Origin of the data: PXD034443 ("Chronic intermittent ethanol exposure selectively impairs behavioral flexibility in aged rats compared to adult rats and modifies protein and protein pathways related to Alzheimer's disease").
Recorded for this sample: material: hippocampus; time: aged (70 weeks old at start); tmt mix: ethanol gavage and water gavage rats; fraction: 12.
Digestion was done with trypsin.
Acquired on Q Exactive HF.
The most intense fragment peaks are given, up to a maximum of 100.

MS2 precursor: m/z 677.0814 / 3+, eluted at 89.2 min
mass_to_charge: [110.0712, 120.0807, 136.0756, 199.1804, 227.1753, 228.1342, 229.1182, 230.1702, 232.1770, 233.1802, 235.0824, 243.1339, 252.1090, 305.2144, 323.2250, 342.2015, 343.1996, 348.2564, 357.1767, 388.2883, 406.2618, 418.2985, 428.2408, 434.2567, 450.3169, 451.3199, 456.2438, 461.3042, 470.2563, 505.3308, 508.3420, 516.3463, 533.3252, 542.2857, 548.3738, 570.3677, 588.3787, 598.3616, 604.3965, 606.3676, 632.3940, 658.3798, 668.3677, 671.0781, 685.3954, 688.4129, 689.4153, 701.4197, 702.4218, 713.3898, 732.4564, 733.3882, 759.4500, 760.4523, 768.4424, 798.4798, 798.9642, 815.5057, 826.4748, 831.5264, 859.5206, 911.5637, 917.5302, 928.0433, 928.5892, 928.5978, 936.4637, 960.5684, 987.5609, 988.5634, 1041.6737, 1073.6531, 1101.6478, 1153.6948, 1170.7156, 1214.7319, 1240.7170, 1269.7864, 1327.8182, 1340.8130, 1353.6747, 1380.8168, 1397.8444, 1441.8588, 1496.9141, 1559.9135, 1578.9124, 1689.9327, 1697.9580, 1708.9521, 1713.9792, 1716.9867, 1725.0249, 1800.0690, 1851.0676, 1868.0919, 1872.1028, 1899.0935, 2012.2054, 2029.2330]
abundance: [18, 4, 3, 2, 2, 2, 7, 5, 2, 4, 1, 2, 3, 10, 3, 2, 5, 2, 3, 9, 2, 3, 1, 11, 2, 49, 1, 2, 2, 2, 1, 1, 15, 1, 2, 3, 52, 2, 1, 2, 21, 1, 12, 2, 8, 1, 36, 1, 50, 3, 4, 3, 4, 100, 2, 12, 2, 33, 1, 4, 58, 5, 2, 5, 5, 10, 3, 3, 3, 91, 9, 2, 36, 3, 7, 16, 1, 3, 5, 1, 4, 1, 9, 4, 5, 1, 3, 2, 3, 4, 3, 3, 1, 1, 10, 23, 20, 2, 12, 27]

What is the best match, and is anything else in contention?
[TMTpro]-EVVGAVELLLNHK[TMTpro]
How sure: 99%
Alternative assignments: none close

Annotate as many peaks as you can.
110.0712 [imm H], 199.1804 [internal LL-CO], 227.1753 [internal LL], 228.1342 [internal LN], 229.1182 [internal VE], 243.1339 [internal EL], 252.1090 [internal NH], 305.2144 [whole tag], 342.2015 [internal VEL], 343.1996 [y(3)-NH3++], 357.1767 [internal GAVE], 406.2618 [a(1)], 434.2567 [b(1)], 451.3199 [y(1)], 505.3308 [a(2)], 533.3252 [b(2)], 570.3677 [y(2)-H2O], 588.3787 [y(2)], 604.3965 [a(3)], 632.3940 [b(3)], 671.0781 [precursor-H2O+++], 685.3954 [y(3)-NH3], 689.4153 [b(4)], 702.4218 [y(3)], 732.4564 [a(5)], 760.4523 [b(5)], 815.5057 [y(4)], 831.5264 [a(6)], 859.5206 [b(6)], 911.5637 [y(5)-NH3], 928.5892 [y(5)], 960.5684 [a(7)], 988.5634 [b(7)], 1041.6737 [y(6)], 1073.6531 [a(8)], 1101.6478 [b(8)], 1153.6948 [y(7)-NH3], 1170.7156 [y(7)], 1214.7319 [b(9)], 1269.7864 [y(8)], 1327.8182 [b(10)], 1340.8130 [y(9)], 1380.8168 [y(10)-NH3], 1397.8444 [y(10)], 1441.8588 [b(11)], 1496.9141 [y(11)], 1578.9124 [b(12)], 2029.2330 [precursor]

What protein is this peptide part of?
Short transient receptor potential channel 4 (Trpc4, O35119), residues 107 to 119.

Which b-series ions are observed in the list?
b1, b2, b3, b4, b5, b6, b7, b8, b9, b10, b11 and b12.

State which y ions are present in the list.
y1, y2, y3, y4, y5, y6, y7, y8, y9, y10 and y11.

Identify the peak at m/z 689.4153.
The ion observed at m/z 689.4153 is b(4). It represents the first 4 residues (EVVG), charge 1+.